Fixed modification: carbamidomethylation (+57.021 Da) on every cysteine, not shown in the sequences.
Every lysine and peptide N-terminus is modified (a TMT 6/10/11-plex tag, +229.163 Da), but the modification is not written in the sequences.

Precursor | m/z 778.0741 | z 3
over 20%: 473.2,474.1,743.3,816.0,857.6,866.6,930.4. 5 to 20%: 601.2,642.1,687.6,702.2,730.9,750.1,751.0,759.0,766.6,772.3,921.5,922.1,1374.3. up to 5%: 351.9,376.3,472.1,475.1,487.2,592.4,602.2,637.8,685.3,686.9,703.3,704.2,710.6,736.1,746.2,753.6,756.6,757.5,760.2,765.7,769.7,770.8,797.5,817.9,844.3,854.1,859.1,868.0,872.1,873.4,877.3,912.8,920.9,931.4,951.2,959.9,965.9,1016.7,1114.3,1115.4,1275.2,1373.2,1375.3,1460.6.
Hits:
1. ILGDCYYCVSGLTQPK 0.99
Formula: C98[13C]8H168N22[15N]2O30S2
Precursor error: -0.2 ppm
Matched intensity: 68%
Backbone bonds with an ion: 6 of 15
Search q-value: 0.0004
Protein match: Adenylate cyclase type 1 (Adcy1, O88444)
Residues: 348-363
Protein's organism: Mus musculus
Order not fixed by the main ion series: I1-Y7, V9-S10, G11-L12, P15-K16
Interpreted peaks: y2 at 473.2, y3 at 601.2, y4 at 702.2, b7 at 1114.3, b8^2 at 637.8, b10 at 1460.6, b10^2 at 730.9, b12^2 at 816.0, b13^2 at 866.6, b14^2 at 930.4, b11-H2O^2 at 750.1, b13-H2O^2 at 857.6, b14-H2O^2 at 921.5, p-H2O^3 at 772.3, y2 M+1 at 474.1, y3 M+1 at 602.2, y4 M+1 at 703.3, b7 M+1 at 1115.4

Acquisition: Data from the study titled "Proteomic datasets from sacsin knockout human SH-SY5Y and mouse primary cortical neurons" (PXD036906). The sample was obtained from Mus musculus. Cleavage enzyme: trypsin. The experiment used CID for fragmentation. Expect fragment mass errors of up to 0.5 m/z.